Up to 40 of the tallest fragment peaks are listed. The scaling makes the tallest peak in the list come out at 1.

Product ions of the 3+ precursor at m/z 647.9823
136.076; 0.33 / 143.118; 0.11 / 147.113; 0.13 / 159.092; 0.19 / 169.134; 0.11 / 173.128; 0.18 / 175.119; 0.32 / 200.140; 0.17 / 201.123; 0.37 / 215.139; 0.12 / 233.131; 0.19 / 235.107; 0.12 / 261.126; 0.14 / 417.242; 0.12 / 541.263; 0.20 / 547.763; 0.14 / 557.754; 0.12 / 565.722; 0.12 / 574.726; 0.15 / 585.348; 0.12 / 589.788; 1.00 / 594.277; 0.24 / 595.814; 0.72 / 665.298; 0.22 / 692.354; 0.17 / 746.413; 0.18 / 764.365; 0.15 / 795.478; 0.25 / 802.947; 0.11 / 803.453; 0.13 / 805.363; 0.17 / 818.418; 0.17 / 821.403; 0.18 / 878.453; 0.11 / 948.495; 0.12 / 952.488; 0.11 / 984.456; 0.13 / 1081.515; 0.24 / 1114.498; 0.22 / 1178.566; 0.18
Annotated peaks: y1 +R at 175.12; y6 at 692.35; y7 +E at 821.40; y8 +Y at 984.46; y9 +P at 1081.52; y9++ at 541.26; y10 +P at 1178.57; y10++ at 589.79; b2 +M[Oxidation]L at 261.13; b5 +EQF at 665.30; b6 +V at 764.37; a2 at 233.13; internal TV-CO at 173.13; internal TV at 201.12; Imm-Y at 136.08
Top candidate: M[Oxidation]LEQFVPPYESTVTER [firm, 99%]
Theoretical neutral mass: 1940.9190 Da
Mass error: +3.1 ppm
Share of listed intensity explained: 48%
Bonds covered: 8 of 15
Observed mass: 1940.925 Da
Order not fixed by the main ion series: M1-L2, E3-F5, S11-E15

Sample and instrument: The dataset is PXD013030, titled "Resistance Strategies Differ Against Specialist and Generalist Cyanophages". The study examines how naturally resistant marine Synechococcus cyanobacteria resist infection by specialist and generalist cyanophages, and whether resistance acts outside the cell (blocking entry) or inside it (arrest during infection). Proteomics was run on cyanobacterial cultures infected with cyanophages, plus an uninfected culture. Sample conditions: organism: Synechococcus; treatment: cyanophage infection. Protein cleavage by trypsin. Spectra from Q Exactive, fragmentation method HCD.